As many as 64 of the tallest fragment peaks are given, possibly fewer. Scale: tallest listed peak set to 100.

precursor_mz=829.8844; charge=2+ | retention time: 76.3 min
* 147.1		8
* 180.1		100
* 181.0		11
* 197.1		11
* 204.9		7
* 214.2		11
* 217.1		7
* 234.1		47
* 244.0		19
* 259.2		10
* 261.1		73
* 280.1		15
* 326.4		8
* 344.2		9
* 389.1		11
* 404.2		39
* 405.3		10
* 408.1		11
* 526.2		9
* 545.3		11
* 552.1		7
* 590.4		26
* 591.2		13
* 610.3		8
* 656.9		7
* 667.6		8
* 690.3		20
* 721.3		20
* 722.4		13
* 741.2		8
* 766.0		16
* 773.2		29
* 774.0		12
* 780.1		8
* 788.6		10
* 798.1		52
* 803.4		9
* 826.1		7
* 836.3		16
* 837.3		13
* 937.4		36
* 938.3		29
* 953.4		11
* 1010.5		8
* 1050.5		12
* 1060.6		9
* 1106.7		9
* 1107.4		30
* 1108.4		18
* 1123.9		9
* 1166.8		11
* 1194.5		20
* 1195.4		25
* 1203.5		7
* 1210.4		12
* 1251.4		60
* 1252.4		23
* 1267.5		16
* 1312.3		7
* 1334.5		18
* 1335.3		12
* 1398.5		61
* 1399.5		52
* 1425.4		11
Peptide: LM(ox)M(ox)GSGLTDMWGISK
Estimated confidence: confident, 99%
Next best: none
Modified residues: oxidation on M2 and oxidation on M3; Theoretical neutral mass: 1657.7514 Da; Matched intensity: 53%; Neutral mass: 1657.754 Da
Marked peaks: 147.1 = y1, 217.1 = y2-NH3, 234.1 = y2, 244.0 = b2-NH3, 261.1 = b2, 404.2 = y4, 405.3 = y4+i, 408.1 = b3, 526.2 = y9²⁺, 552.1 = b5, 590.4 = y5, 721.3 = y6, 773.2 = y14²⁺, 836.3 = y7, 937.4 = y8, 1050.5 = y9, 1107.4 = y10, 1108.4 = y10+i, 1194.5 = y11, 1251.4 = y12, 1252.4 = y12+i, 1312.3 = b12, 1398.5 = y13, 1399.5 = y13+i, 1425.4 = b13

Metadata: Sample organism: Filifactor alocis. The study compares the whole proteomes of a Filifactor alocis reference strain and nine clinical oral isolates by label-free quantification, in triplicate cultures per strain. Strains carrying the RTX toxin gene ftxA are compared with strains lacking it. The sample: material: cells; medium: fastidious anaerobe agar; time: 3 days; extract: tryptic digest (PreOmics iST). Protease for the digest: trypsin. Recorded with HCD fragmentation (instrument: Orbitrap Fusion). Fragment m/z values are accurate only to about 0.5.